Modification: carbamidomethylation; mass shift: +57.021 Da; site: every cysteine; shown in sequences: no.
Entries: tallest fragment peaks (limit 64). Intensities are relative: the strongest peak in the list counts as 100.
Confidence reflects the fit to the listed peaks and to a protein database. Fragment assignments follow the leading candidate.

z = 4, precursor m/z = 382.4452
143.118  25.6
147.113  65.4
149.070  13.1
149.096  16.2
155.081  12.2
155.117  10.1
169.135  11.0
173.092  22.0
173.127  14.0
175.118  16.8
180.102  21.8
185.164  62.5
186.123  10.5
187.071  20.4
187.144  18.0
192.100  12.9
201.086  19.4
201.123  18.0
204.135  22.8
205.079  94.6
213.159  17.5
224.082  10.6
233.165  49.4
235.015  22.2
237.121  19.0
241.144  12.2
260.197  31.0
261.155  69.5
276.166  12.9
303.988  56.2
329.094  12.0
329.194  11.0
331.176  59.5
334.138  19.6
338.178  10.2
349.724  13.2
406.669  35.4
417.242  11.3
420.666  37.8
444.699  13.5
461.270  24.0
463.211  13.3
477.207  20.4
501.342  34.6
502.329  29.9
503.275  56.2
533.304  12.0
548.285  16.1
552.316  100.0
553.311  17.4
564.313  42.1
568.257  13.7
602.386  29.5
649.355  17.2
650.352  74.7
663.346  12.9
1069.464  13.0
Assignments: 147.11 y1+, 186.12 y2-H2O+, 204.14 y2+, 261.16 y3+, 420.67 b7++, 461.27 y5+, 477.21 b8++, 568.26 b10-H2O++
Ranked matches:
#1 FTHDDSHLISLGGK - 90%
Modified residues: none
Molecular formula: C67H103N19O22
Calculated mass: 1525.7525 Da
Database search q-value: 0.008
Species: Bos taurus
Order not fixed by the main ion series: F1-H7, S10-L11

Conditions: Taxonomy: Bos taurus. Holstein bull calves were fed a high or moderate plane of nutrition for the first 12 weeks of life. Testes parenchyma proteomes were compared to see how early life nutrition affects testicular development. Digestion: trypsin. Instrument and fragmentation method: Q Exactive, HCD.